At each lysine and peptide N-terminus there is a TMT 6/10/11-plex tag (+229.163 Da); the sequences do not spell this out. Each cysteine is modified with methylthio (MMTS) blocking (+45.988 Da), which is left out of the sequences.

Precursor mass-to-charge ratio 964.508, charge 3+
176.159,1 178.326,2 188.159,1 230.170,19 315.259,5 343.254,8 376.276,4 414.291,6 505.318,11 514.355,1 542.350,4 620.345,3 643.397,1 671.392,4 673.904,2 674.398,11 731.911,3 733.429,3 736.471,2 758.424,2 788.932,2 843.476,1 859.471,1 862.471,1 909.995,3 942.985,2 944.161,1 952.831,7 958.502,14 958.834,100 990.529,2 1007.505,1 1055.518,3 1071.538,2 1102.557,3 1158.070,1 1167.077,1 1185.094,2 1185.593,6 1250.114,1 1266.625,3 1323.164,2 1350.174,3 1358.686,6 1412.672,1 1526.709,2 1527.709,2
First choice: LAQESTMDVEN[-17.0265]DKQQLDEK
Conf.: likely, 65%
Precursor neutral mass: 2890.502 Da
Peak labels: 230.17 is cleaved tag, 315.26 is a1, 343.25 is b1, 376.28 is y1, 414.29 is b2, 505.32 is y2, 514.36 is a3, 542.35 is b3, 620.35 is y3, 643.40 is a4, 671.39 is b4, 673.90 is y7++, 733.43 is y4, 758.42 is b5, 843.48 is y5-H2O, 859.47 is b6, 958.50 is prec-H2O+++, 958.83 is prec-NH3+++, 1185.09 is b17-H2O++

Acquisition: Biological source: Mus musculus. Recorded for this sample: strain: C57BL/6J; material: quadriceps muscle; extract: TiO2 phosphopeptide enrichment (acetyl-lysine flow-through); sex: male; mixed groups: young, aged, aged + Corylin, pooled reference. The peptides come from proteins digested with trypsin. Data acquired on Orbitrap Fusion Lumos.